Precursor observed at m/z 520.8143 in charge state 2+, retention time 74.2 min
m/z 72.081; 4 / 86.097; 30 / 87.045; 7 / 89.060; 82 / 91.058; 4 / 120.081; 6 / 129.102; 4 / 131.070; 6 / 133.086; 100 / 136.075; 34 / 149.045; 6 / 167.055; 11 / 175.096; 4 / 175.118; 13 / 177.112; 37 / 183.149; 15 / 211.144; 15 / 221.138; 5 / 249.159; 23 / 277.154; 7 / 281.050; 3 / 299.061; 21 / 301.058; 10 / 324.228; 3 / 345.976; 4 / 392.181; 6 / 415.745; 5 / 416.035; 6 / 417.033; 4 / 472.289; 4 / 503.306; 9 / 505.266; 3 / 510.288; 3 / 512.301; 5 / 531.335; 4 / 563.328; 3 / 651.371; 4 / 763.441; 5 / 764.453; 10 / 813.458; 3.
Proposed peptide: PLLADVTRR, likely
Observed mass: 1039.614 Da
Assignments:
175.12 y1 +R
531.34 y4 +VTR
415.75 y7(2+) +LAD
472.29 y8(2+) +L
211.14 b2 +PL
324.23 b3 +L
510.29 b5 +AD
813.46 y7-NH3
183.15 a2
512.30 p-NH3(2+)
72.08 imm(V)
86.10 imm(L/I)

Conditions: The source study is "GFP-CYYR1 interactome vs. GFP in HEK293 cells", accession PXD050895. This sample is of Homo sapiens origin. Recorded for this sample: strain: HEK293; material: cell lysate; extract: GFP-Trap affinity pull-down. The protease here was trypsin. The measurements used Q Exactive HF-X as the mass spectrometer and HCD for fragmentation.